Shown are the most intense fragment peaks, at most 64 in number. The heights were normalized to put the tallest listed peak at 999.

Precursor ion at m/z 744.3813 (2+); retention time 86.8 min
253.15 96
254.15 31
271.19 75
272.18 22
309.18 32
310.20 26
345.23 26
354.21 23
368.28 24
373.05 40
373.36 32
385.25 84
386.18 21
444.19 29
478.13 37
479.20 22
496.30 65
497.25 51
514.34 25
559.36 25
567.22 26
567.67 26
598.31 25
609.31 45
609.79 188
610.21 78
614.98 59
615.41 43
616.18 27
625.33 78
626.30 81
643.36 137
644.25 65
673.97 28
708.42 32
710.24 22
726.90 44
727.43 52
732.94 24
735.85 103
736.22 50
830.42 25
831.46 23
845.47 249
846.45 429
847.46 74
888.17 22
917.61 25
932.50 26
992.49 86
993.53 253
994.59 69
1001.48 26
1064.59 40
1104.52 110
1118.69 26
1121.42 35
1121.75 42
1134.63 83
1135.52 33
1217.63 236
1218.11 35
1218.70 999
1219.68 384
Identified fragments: 385.25 [y3]; 514.34 [y4]; 845.47 [y7]; 992.49 [y8]; 1217.63 [y11]; 609.79 [y11++]; 643.36 [b7]; 253.15 [b3-H2O]; 625.33 [b7-H2O]; 626.30 [b7-NH3]; 386.18 [y3 13C]; 644.25 [b7 13C]
Peptide: (+27.99)-GGKPGAFPSFEPIR
Reliability: 30%

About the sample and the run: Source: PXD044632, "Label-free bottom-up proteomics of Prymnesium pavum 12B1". Biological source: Prymnesium parvum. Experimental condition: strain: 12B1; material: lyophilized cell pellet; extract: tryptic peptides (urea/SDS lysate). Digestion: trypsin. Fragment spectra were generated by CID and measured on Orbitrap Fusion. MS2 resolution: low (0.5 m/z tolerance).